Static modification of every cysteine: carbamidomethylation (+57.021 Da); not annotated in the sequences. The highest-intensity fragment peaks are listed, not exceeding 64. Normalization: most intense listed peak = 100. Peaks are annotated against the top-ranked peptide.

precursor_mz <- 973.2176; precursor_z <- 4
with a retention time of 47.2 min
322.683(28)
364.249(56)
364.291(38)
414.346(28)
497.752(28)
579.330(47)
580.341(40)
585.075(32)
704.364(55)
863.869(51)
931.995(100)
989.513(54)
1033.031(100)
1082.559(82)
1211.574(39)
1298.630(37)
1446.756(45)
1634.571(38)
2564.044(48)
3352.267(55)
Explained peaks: {"579.330": "y5", "580.341": "y10++", "931.995": "y17++", "989.513": "y18++ +D", "1033.031": "y19++ +S", "1082.559": "y20++ +V", "1211.574": "y32+++", "863.869": "b14++"}
Peptide call: EKHCETLENQQAEEVSDGFGDEVVPVEVRPGHIR
Confidence: 0.60
Close rivals: other (0.40)
Neutral mass: 3888.841 Da

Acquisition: The sample material stems from Arabidopsis thaliana. Recorded for this sample: strain: Col-0; material: seedlings; time: 2 weeks old. Enzyme: trypsin. The mass spectrometer used was Q Exactive, with HCD as the fragmentation method.